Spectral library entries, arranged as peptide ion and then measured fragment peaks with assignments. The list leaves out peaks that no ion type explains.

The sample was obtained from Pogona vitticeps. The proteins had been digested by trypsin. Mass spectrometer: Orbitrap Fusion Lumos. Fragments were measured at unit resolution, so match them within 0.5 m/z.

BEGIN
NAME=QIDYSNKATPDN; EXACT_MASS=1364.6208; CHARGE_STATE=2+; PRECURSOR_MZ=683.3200
"m/z","relative abundance","annotation"
"214.2","33","a2"
"345.2","66","y3"
"446.3","17","y4"
"645.3","18","y6"
"674.6","100","prec-H2O^2"
"742.3","24","y7-NH3"
"759.3","20","y7"
"831.5","16","b7-H2O"
"846.5","36","y8"
"903.5","21","b8-NH3"
"1003.5","42","b9-H2O"
"1009.4","21","y9"
"1021.5","25","b9"
"1124.5","53","y10"
END
Confidence: 0.99

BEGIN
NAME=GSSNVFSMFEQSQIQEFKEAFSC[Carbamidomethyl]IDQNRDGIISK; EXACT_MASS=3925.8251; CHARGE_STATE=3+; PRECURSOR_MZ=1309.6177
"m/z","relative abundance","annotation"
"328.3","7","b4-H2O"
"346.3","9","b4"
"417.3","10","a5"
"428.3","13","b5-NH3"
"445.4","15","b5"
"517.5","16","y5"
"592.4","7","b6"
"862.7","8","y15^2"
"902.6","8","y8"
"1013.7","7","y9-NH3"
"1030.7","31","y9"
"1129.4","14","y19^2 or b20-H2O^2"
"1145.7","14","y10"
"1193.5","25","y20^2"
"1250.0","17","y21^2"
"1304.0","22","prec-H2O^3"
"1314.1","12","y22^2"
"1477.0","21","y25-H2O^2"
"1486.1","58","y25^2"
"1505.8","23","y13"
"1524.8","16","b14-H2O"
"1542.8","7","b14"
"1616.1","14","y27-H2O^2"
"1652.9","20","y14"
"1668.1","100","y28^2"
"1723.9","26","y15"
"1791.1","14","b31^2"
"1852.9","16","y16"
"1980.9","9","y17"
END
Confidence: 0.99

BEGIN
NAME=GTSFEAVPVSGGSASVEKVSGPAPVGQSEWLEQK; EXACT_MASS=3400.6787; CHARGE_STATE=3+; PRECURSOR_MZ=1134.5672
"m/z","relative abundance","annotation"
"575.4","5","b6-H2O"
"674.4","6","b7-H2O"
"692.3","4","b7"
"1104.6","8","y9"
"1185.7","8","y23^2"
"1214.4","8","y24^2"
"1257.8","9","y25^2"
"1282.6","4","y11-H2O"
"1300.7","9","y11"
"1347.0","11","y27-H2O^2"
"1356.0","100","y27^2"
"1405.5","11","y28^2"
"1468.8","6","y13"
"1525.8","7","y14"
"1612.9","10","y15"
"1711.9","5","y16"
END
Confidence: 0.99

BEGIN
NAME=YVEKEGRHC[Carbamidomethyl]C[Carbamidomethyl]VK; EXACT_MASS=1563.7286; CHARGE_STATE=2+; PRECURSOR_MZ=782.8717
"m/z","relative abundance","annotation"
"235.2","19","a2"
"263.1","9","b2"
"392.2","4","b3"
"406.2","6","y3"
"520.4","5","b4"
"566.4","11","y4"
"587.4","34","y9^2"
"621.4","5","a5"
"631.3","5","b5-H2O"
"643.0","15","y10-H2O^2"
"649.3","13","b5"
"652.0","53","y10^2"
"660.6","31","b10^2"
"703.3","12","y5"
"709.9","64","b11^2"
"774.2","100","prec-H2O^2"
"859.4","6","y6"
"862.5","10","b7"
"899.5","5","y7-NH3"
"916.4","31","y7"
"971.6","4","a8"
"999.6","13","b8"
"1027.5","10","y8-H2O"
"1045.5","39","y8"
"1159.7","6","b9"
"1173.6","21","y9"
"1284.6","12","y10-H2O"
"1302.6","38","y10"
"1418.7","4","b11"
END
Confidence: 0.99